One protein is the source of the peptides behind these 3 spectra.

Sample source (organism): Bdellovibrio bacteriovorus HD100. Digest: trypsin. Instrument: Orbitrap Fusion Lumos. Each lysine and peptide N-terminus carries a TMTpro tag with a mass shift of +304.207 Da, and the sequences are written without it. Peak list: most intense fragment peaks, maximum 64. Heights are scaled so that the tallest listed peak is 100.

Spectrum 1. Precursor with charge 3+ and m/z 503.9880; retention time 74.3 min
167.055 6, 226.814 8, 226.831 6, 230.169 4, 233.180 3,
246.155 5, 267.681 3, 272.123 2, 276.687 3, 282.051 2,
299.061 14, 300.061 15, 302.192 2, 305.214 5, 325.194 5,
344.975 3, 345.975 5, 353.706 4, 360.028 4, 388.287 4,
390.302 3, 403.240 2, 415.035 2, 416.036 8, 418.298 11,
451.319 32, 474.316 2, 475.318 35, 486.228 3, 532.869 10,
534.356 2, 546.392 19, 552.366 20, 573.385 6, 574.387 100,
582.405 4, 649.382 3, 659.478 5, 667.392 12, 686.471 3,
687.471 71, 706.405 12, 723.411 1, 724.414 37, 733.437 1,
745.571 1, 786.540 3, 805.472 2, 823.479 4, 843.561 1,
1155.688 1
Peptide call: LGVLVGDTK (almost certain, 99%)
Peak labels:
y1 +K 451.319
y2 +T 552.366
y2++ 276.687
y3 +D 667.392
y4 +G 724.414
y5 +V 823.479
b1 +L 418.298
b2 +G 475.318
b3 +V 574.387
b4 +L 687.471
b5 +V 786.540
b6 +G 843.561
y2-H2O 534.356
y2-H2O++ 267.681
y3-H2O 649.382
y3-H2O++ 325.194
y4-H2O 706.405
y4-H2O++ 353.706
y5-H2O 805.472
y5-H2O++ 403.240
a1 390.302
a3 546.392
a4 659.478
int(VGD) 272.123
intact tag 305.214

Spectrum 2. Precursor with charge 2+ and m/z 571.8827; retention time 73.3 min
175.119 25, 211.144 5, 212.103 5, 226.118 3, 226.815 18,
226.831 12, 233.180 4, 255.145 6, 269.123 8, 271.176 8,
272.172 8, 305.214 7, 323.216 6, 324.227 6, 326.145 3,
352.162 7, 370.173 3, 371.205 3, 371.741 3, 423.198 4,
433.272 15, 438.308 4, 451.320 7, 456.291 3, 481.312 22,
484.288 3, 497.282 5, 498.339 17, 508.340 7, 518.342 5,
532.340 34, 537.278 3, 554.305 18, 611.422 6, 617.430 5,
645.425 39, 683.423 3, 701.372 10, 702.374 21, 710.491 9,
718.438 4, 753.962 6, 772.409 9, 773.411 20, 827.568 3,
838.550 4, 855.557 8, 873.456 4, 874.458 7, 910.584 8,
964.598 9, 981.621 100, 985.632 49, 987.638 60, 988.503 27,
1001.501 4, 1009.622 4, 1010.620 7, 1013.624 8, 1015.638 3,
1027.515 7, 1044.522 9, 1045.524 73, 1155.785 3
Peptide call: QVIPLLR (highly likely, 95%)
Peak labels:
y1 +R 175.119
y4 +PLL 498.339
y5 +I 611.422
y6 +V 710.491
b1 +Q 433.272
b2 +V 532.340
b3 +I 645.425
b5 +PL 855.557
y2-NH3 271.176
y4-NH3 481.312
a3 617.430
a5 827.568
int(IPL) 324.227
intact tag 305.214

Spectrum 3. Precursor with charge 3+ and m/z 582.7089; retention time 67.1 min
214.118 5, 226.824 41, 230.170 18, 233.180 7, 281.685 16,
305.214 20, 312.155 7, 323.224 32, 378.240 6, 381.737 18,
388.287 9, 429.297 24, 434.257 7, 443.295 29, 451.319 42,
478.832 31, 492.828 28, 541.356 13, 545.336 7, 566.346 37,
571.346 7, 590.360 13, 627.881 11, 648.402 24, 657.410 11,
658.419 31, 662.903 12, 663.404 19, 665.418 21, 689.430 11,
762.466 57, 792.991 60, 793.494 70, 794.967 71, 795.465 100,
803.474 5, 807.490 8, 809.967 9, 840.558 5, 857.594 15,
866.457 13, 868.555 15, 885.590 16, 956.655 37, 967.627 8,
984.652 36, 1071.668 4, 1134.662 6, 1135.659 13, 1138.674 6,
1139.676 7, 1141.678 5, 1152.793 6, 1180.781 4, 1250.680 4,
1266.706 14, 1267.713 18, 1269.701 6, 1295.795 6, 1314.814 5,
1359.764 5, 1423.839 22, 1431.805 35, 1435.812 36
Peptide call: TRLPLVPVDK (almost certain, 99%)
Peak labels:
y1 +K 451.319
y2 +D 566.346
y3 +V 665.418
y4 +P 762.466
y4++ 381.737
y7 +PLV 1071.668
b2++ +TR 281.685
b5 +LPL 885.590
b5++ 443.295
b6 +V 984.652
b6++ 492.828
b7++ +P 541.356
b8 +V 1180.781
b9 +D 1295.795
b9++ 648.402
b2-NH3 545.336
b3-NH3 658.419
b4-NH3++ 378.240
b5-NH3 868.555
b6-NH3 967.627
a5 857.594
a6 956.655
int(PVD) 312.155
intact tag 305.214

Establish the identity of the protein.
Putative dehydrogenase (Bd3161, Q6MIJ5).

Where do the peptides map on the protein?
QVIPLLR (18-24), LGVLVGDTK (162-170), TRLPLVPVDK (209-218).

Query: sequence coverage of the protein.
8% of the sequence (26 out of 339 residues).